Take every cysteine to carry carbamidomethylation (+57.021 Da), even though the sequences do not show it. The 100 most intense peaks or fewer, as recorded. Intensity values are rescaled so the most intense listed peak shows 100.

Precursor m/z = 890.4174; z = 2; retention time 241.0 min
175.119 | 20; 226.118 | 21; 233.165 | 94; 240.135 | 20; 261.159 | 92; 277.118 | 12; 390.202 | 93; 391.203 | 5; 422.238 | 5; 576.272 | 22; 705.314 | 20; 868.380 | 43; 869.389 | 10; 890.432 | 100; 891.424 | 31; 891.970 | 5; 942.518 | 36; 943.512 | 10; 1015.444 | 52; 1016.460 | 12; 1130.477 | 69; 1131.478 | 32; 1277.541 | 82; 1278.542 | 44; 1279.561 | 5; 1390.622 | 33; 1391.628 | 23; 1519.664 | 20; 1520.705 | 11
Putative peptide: LFELFDFYESEANR - 99%
Modified residues: none | Molecular formula: C83H114N18O26 | Backbone bonds with an ion: 9 of 13 | Organism: Pseudomonas putida | Neutral mass: 1778.820 Da | Residues the ladder does not order: L1-F2, S10-N13
Fragment assignments:
a2 233.165
b3 390.202
b2 261.159
y10 1277.541
y9 1130.477
y8 1015.444
y10 13C 1278.542
y7 868.380
y11 1390.622
y9 13C 1131.478
y11 13C 1391.628
y5 576.272
y12 1519.664
y1 175.119
y6 705.314
int(FE) 277.118
y7 13C 869.389
b3 13C 391.203

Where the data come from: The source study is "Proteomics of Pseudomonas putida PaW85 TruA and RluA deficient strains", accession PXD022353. The sample was sourced from Pseudomonas putida KT2440. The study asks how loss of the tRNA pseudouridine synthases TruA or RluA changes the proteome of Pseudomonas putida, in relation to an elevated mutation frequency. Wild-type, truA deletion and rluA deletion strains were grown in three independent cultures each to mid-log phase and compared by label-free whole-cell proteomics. Recorded for this sample: strain: PaW85 (KT2440 isogenic); material: whole cells; genotype: truA deletion; medium: M9 glucose + casamino acids; time: mid-log phase. The peptides result from digestion with trypsin. What were the spectra measured on? LTQ Orbitrap XL.